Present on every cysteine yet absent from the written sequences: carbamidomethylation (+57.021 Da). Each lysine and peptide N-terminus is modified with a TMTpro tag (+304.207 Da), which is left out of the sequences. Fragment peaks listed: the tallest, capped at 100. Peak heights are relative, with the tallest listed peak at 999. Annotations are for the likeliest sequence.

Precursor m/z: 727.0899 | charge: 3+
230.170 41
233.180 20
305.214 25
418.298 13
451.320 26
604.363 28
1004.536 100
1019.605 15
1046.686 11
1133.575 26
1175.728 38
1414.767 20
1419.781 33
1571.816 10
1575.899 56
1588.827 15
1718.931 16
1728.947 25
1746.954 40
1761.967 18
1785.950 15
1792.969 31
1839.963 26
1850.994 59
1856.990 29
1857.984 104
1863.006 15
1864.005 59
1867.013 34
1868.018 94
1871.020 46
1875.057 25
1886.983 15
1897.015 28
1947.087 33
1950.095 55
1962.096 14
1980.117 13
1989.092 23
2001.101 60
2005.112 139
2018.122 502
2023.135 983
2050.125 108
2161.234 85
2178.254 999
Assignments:
451.32: y1
1046.69: y3
1175.73: y4
1575.90: y7
1761.97: y9
418.30: b1
604.36: b3
1004.54: b6
1133.58: b7
1728.95: b9
305.21: cleaved tag
Leading candidate: IADREDEYKK (high, 90%)
Modifications: only the fixed ones
Elemental formula: C78[13C]21H162N18[15N]6O29
Theoretical neutral mass: 2178.2466 Da
Precursor mass error: +0.6 ppm
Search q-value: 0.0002

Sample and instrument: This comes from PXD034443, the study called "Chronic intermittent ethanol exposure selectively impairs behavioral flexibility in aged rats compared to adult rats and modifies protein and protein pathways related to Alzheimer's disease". Taxonomy: Rattus norvegicus. Recorded for this sample: material: hippocampus; time: young adult (8 weeks old at start); tmt mix: ethanol gavage and water gavage rats; fraction: 1. Proteolytic enzyme: trypsin. Source instrument: Q Exactive HF.